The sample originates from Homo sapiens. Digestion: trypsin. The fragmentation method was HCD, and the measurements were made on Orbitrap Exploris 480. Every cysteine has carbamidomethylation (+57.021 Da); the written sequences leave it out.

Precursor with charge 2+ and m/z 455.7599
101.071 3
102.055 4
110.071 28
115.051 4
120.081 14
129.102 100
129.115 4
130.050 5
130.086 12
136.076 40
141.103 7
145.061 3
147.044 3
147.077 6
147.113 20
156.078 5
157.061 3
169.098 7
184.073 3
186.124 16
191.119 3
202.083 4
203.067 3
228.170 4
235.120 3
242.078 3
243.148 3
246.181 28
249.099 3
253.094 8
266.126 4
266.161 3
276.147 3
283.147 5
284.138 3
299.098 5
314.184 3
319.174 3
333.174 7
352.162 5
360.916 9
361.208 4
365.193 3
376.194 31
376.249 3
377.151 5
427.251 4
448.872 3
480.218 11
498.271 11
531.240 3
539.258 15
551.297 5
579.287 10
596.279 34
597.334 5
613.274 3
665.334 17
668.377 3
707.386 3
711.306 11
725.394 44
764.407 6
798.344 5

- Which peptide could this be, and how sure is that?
  GKGAVHDVK
Confidence in the match: confident
Could also be: none in contention

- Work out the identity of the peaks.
  129.10 -> y(1)-18; 725.39 -> y(7); 110.07 -> H immonium; 246.18 -> y(2); 147.11 -> y(1); 665.33 -> b(7); 186.12 -> b(2); 130.09 -> y(1)-17; 498.27 -> y(4); 169.10 -> b(2)-17; 333.17 -> b(7)^2+; 764.41 -> b(8); 352.16 -> int(VHD); 597.33 -> y(5); 361.21 -> y(3); 427.25 -> y(8)^2+; 228.17 -> y(2)-18; 707.39 -> y(7)-18; 365.19 -> int(GAVH); 668.38 -> y(6); 243.15 -> b(3); 314.18 -> b(4)

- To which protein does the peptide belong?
  Dermcidin (DCD, P81605), residues 95 to 103.

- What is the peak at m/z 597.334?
  Ion y(5) is the peak at m/z 597.334: the last 5 residues (VHDVK), charge 1+.

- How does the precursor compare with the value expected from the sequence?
  Calculation gives m/z 455.7589, hence an error of +2.2 ppm.